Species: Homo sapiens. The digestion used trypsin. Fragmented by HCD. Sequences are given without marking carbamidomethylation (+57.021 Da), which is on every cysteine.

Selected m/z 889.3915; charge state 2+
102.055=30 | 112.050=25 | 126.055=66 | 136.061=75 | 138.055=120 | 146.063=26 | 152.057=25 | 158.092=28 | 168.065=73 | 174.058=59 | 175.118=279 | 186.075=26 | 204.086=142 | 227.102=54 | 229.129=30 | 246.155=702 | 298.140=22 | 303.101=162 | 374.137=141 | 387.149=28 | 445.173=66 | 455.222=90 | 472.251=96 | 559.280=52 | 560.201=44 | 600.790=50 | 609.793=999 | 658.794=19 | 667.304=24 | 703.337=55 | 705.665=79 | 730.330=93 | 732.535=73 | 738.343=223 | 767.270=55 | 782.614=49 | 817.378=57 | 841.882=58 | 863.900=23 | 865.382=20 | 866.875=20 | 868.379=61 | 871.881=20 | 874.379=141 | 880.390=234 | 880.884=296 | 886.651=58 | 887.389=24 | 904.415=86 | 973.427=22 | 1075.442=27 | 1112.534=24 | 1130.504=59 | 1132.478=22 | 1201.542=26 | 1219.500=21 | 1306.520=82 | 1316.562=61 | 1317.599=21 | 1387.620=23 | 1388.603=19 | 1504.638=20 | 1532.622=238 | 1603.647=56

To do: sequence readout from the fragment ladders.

The neutral mass of the precursor (m/z 889.3915, 2+) is 1776.768 Da.

y series from the C-terminal end, starting value H2O + H+ (19.018):
y1 175.118: +156.100 = R
y2 246.155: +71.037 = A
y4 472.251: +226.096 = a gap that could be E + P
y5 559.280: +87.029 = S
y7 703.337: +144.057 = a gap that could be G + S
y8 817.378: +114.041 = N
y9 904.415: +87.037 = S
From the last y ion to the whole peptide (MH+): 873.36 = a stretch that the mass alone does not identify

Beginning at a proton (1.007), read the b ions from the N-terminus:
b1 174.058: +173.051 = M with the terminal +42.01
b2 303.101: +129.043 = E
b3 374.137: +71.036 = A
b4 445.173: +71.036 = A
b5 560.201: +115.028 = D
b 874.379: +314.178 = a gap that could be K + W
b 1075.442: +201.063 = a gap that could be N + S
b 1132.478: +57.036 = G
b 1219.500: +87.022 = S
b 1306.520: +87.020 = S
b 1532.622: +226.102 = a gap that could be E + P
b 1603.647: +71.025 = A
Step from the last b ion to MH+ less water: 156.12 = R

Result: (+42.01)-MEAAD{314.178}SNGSS{226.102}AR, incomplete where a mass is shown.

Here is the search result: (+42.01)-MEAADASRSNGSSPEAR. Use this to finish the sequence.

The gap of 314.178 is ASR, calculated 314.170.
The gap of 226.102 is PE, calculated 226.095.
Total: 1776.770 Da calculated, 1776.768 Da from the precursor.

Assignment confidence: secure
Assignments: 609.793 = y(12)²⁺ | 246.155 = y(2) | 880.884 = parent-NH3²⁺ | 175.118 = y(1) | 1532.622 = b(15) | 880.390 = parent-H2O²⁺ | 738.343 = y(15)²⁺ | 303.101 = b(2) | 374.137 = b(3) | 874.379 = b(8) | 472.251 = y(4) | 455.222 = y(4)-NH3 | 904.415 = y(9) | 1306.520 = b(13) | 445.173 = b(4) | 1316.562 = y(13)-NH3 | 174.058 = b(1) | 1130.504 = y(11)-NH3 | 817.378 = y(8) | 1603.647 = b(16) | 703.337 = y(7) | 227.102 = internal PE | 559.280 = y(5) | 600.790 = y(12)-H2O²⁺ | 560.201 = b(5) | 102.055 = Imm-E | 229.129 = y(2)-NH3 | 387.149 = internal EAAD | 158.092 = y(1)-NH3 | 1075.442 = b(10) | 1201.542 = y(12)-NH3 | 146.063 = a(1) | 887.389 = y(9)-NH3 | 667.304 = y(13)²⁺ | 1387.620 = y(14)-NH3 | 1132.478 = b(11) | 298.140 = internal PEA | 1219.500 = b(12) | 1504.638 = a(15) | 658.794 = y(13)-NH3²⁺